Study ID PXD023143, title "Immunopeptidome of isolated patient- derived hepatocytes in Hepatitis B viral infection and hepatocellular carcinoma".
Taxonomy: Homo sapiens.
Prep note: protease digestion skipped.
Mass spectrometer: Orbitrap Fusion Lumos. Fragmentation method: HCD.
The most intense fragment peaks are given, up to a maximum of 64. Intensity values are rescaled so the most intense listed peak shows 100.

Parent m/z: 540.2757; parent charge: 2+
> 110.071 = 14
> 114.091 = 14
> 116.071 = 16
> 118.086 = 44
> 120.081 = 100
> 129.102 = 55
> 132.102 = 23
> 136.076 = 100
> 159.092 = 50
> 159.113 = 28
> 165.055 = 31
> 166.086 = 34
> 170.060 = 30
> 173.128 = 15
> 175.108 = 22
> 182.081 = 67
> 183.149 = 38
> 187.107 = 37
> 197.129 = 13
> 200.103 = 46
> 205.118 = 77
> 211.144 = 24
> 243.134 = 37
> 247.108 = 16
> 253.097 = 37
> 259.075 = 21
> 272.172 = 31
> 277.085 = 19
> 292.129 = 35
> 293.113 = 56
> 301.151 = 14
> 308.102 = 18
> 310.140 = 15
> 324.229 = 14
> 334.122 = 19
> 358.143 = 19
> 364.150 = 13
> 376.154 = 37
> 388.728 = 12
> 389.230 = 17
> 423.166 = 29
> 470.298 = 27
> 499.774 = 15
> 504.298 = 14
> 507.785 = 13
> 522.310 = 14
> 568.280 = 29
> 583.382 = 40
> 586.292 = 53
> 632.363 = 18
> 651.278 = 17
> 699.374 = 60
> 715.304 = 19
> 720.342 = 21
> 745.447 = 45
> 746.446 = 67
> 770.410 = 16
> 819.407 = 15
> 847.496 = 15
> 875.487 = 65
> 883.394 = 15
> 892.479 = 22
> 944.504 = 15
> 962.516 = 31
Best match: EM[+15.9949]VPIIAQY
Conf.: 99%
Mods: oxidation on M2 | Elemental formula: C49H78N10O15S | Calculated monoisotopic mass: 1078.5369 Da | Precursor error: -0.0 ppm | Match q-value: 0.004 | Observed mass: 1078.537 Da | Order taken from the database: E1-M2, P4-I5
Annotation:
> 110.071 = 14 = ?
> 114.091 = 14 = ?
> 116.071 = 16 = ?
> 118.086 = 44 = ?
> 120.081 = 100 = ?
> 129.102 = 55 = ?
> 132.102 = 23 = ?
> 136.076 = 100 = Y immonium
> 159.092 = 50 = ?
> 159.113 = 28 = ?
> 165.055 = 31 = ?
> 166.086 = 34 = ?
> 170.060 = 30 = ?
> 173.128 = 15 = ?
> 175.108 = 22 = ?
> 182.081 = 67 = y1
> 183.149 = 38 = ?
> 187.107 = 37 = ?
> 197.129 = 13 = ?
> 200.103 = 46 = ?
> 205.118 = 77 = ?
> 211.144 = 24 = ?
> 243.134 = 37 = ?
> 247.108 = 16 = ?
> 253.097 = 37 = ?
> 259.075 = 21 = b2-18
> 272.172 = 31 = ?
> 277.085 = 19 = b2
> 292.129 = 35 = y2-18
> 293.113 = 56 = y2-17
> 301.151 = 14 = ?
> 308.102 = 18 = ?
> 310.140 = 15 = y2
> 324.229 = 14 = int PII
> 334.122 = 19 = ?
> 358.143 = 19 = b3-18
> 364.150 = 13 = y3-17
> 376.154 = 37 = b3
> 388.728 = 12 = ?
> 389.230 = 17 = ?
> 423.166 = 29 = ?
> 470.298 = 27 = ?
> 499.774 = 15 = ?
> 504.298 = 14 = ?
> 507.785 = 13 = ?
> 522.310 = 14 = ?
> 568.280 = 29 = b5-18
> 583.382 = 40 = ?
> 586.292 = 53 = b5
> 632.363 = 18 = ?
> 651.278 = 17 = ?
> 699.374 = 60 = b6
> 715.304 = 19 = ?
> 720.342 = 21 = ?
> 745.447 = 45 = ?
> 746.446 = 67 = ?
> 770.410 = 16 = b7
> 819.407 = 15 = ?
> 847.496 = 15 = ?
> 875.487 = 65 = ?
> 883.394 = 15 = ?
> 892.479 = 22 = ?
> 944.504 = 15 = ?
> 962.516 = 31 = ?